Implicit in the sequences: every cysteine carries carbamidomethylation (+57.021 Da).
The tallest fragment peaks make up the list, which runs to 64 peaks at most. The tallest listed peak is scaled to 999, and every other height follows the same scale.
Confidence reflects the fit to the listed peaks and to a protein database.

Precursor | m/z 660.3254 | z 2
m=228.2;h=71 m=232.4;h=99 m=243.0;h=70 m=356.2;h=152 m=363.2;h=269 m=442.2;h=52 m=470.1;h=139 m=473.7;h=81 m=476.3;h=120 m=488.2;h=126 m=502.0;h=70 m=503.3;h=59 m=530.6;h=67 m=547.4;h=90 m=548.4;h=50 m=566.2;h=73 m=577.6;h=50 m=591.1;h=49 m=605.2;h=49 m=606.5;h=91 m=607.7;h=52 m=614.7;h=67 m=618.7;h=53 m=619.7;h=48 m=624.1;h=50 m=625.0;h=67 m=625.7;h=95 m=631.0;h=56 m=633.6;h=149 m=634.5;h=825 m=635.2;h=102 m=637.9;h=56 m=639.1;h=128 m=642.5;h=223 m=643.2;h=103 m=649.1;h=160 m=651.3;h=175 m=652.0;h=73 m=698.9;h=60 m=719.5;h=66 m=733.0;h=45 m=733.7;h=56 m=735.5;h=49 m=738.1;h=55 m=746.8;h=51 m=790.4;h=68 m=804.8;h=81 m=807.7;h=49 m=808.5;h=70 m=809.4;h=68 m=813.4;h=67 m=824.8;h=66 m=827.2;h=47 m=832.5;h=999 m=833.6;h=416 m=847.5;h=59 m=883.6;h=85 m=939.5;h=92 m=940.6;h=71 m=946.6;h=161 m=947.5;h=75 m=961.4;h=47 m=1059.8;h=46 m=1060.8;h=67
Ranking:
1. EMLNPTSAIMGR - 0.99
Modifications: none | Monoisotopic mass: 1318.6373 Da | Precursor error: -0.8 ppm | Intensity explained: 52% | Bond coverage: 8 of 11 | Precursor neutral mass: 1318.636 Da
Marked peaks:
m=228.2;h=71(?) m=232.4;h=99(y2) m=243.0;h=70(b2-H2O) m=356.2;h=152(b3-H2O) m=363.2;h=269(y3) m=442.2;h=52(?) m=470.1;h=139(?) m=473.7;h=81(y9++) m=476.3;h=120(y4) m=488.2;h=126(b4) m=502.0;h=70(?) m=503.3;h=59(?) m=530.6;h=67(?) m=547.4;h=90(y5) m=548.4;h=50(?) m=566.2;h=73(?) m=577.6;h=50(?) m=591.1;h=49(?) m=605.2;h=49(?) m=606.5;h=91(?) m=607.7;h=52(?) m=614.7;h=67(?) m=618.7;h=53(?) m=619.7;h=48(?) m=624.1;h=50(?) m=625.0;h=67(?) m=625.7;h=95(?) m=631.0;h=56(?) m=633.6;h=149(?) m=634.5;h=825(y6) m=635.2;h=102(?) m=637.9;h=56(?) m=639.1;h=128(?) m=642.5;h=223(?) m=643.2;h=103(?) m=649.1;h=160(?) m=651.3;h=175(p-H2O++) m=652.0;h=73(?) m=698.9;h=60(?) m=719.5;h=66(?) m=733.0;h=45(?) m=733.7;h=56(?) m=735.5;h=49(y7) m=738.1;h=55(?) m=746.8;h=51(?) m=790.4;h=68(?) m=804.8;h=81(?) m=807.7;h=49(?) m=808.5;h=70(?) m=809.4;h=68(?) m=813.4;h=67(?) m=824.8;h=66(?) m=827.2;h=47(?) m=832.5;h=999(y8) m=833.6;h=416(y8 iso1) m=847.5;h=59(?) m=883.6;h=85(?) m=939.5;h=92(b9-H2O) m=940.6;h=71(?) m=946.6;h=161(y9) m=947.5;h=75(y9 iso1) m=961.4;h=47(?) m=1059.8;h=46(?) m=1060.8;h=67(?)

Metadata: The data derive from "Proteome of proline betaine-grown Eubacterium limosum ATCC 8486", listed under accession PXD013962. Species of origin: Eubacterium limosum. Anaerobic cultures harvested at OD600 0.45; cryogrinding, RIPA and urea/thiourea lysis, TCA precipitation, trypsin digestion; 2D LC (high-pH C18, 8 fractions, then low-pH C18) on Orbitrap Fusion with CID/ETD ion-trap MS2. Conditions of this sample: strain: ATCC 8486; material: cells; medium: defined medium with 50 mM proline betaine; treatment: growth substrate proline betaine. enzyme=trypsin. Instrument = Orbitrap Fusion. MS2 resolution: low (0.5 m/z tolerance).